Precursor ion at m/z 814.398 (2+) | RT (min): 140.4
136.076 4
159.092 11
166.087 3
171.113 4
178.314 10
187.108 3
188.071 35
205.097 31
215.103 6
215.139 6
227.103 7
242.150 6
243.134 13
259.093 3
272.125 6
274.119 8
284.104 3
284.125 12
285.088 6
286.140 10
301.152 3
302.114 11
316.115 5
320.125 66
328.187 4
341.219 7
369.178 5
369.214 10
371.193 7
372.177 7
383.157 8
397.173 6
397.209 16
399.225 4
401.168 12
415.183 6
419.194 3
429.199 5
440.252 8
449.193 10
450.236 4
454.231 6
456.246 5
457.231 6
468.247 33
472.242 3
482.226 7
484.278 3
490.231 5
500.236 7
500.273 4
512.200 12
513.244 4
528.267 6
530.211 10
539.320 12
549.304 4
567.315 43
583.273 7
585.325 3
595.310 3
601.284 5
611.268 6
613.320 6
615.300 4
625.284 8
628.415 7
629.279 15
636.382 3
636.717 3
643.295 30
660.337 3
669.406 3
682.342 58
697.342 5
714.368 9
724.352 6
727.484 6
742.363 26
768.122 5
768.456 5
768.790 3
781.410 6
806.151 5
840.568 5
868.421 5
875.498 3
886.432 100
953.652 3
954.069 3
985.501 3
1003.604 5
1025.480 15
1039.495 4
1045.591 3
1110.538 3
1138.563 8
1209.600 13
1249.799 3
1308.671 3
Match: IEEGVDVPEGLAVDW (very high, 99%)
Molecular formula: C73H110N16O26 | Calculated mass: 1626.7777 Da | Backbone bonds with an ion: 12 of 14 | Protein: Pro-epidermal growth factor (EGF, P01133) | Position in protein: 550-564 | Species: Homo sapiens | Neutral mass: 1626.781 Da | Order not fixed by the main ion series: I1-E2, P8-E9
Matched peaks: 886.43: y8 | 320.13: y2 | 567.32: int(PEGLAV) | 468.25: int(PEGLA) | 205.10: y1 | 643.30: b6 | 742.36: b7 | 397.21: int(PEGL) | 1025.48: b10 | 243.13: b2 | 1209.60: b12 | 401.17: int(EGVD) | 284.13: int(PEG) | 302.11: y2-H2O | 159.09: immonium W | 286.14: int(EGV) | 714.37: a7 | 625.28: b6-H2O | 1138.56: b11 | 372.18: b3 | 341.22: int(GLAV) | 371.19: int(GVDV) | 724.35: b7-H2O | 528.27: b5 | 242.15: int(GLA) | 415.18: int(EEGV) | 215.14: a2 | 272.13: int(GVD) | 316.12: int(EEG) | 490.23: y4 | 868.42: y8-H2O | 429.20: b4 | 399.23: int(LAVD) | 500.27: a5 | 615.30: a6 | 419.19: y3 | 660.34: y6 | 1308.67: b13 | 985.50: y9

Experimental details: The sample material stems from Homo sapiens. The peptides come from proteins digested with chymotrypsin. The data were collected using HCD fragmentation.